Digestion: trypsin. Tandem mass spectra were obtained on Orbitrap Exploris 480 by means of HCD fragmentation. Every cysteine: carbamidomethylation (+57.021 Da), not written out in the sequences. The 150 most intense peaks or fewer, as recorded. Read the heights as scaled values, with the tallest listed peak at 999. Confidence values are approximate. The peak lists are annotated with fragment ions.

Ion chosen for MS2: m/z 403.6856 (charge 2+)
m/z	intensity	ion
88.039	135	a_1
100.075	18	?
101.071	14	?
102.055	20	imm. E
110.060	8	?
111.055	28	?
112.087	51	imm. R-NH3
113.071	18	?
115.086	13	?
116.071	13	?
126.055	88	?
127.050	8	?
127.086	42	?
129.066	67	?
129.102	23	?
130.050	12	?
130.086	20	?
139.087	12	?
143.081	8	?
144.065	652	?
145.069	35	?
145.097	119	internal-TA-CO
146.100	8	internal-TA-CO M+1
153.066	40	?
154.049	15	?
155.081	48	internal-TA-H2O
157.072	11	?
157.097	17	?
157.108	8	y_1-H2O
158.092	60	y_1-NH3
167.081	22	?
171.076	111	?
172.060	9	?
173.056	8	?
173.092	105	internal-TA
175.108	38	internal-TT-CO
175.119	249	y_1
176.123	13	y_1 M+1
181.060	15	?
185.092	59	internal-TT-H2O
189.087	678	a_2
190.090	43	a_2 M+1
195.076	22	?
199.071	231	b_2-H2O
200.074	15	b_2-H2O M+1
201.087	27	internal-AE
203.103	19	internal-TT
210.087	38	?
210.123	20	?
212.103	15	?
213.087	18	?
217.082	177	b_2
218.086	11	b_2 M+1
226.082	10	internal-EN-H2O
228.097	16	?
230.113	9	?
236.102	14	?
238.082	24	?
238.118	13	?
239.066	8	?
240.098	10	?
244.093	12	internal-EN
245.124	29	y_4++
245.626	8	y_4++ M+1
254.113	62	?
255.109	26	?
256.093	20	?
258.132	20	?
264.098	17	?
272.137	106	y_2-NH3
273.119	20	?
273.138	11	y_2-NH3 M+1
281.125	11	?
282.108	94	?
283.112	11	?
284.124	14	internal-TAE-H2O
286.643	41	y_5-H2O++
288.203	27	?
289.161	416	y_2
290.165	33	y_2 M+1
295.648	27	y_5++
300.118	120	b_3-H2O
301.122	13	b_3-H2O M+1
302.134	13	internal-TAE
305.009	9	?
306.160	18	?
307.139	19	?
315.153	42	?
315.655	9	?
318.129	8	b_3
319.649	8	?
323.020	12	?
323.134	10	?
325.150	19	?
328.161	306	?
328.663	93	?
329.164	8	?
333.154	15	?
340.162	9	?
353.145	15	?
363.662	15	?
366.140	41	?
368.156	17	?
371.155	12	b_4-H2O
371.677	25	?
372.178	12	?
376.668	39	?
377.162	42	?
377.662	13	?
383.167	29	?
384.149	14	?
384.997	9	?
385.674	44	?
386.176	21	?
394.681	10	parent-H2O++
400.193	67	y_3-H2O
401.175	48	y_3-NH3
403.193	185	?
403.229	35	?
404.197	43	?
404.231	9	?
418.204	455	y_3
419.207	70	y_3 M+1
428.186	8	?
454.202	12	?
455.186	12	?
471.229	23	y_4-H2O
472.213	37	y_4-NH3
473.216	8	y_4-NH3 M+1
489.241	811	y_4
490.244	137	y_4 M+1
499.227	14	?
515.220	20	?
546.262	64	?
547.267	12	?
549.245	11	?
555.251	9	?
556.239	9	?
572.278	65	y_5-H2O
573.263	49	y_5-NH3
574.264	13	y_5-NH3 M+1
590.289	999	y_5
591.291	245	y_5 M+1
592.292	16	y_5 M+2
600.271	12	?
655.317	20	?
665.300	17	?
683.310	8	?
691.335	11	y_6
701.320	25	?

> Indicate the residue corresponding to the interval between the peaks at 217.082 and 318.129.
The difference is 101.047, which corresponds to threonine (T), residue mass 101.048.

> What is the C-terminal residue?
Arginine (R).

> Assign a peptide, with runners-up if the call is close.
DTTAENR, probability 99%

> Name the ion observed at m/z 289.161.
Assignment for m/z 289.161: y_2, i.e. the last 2 residues (NR), charge 1+.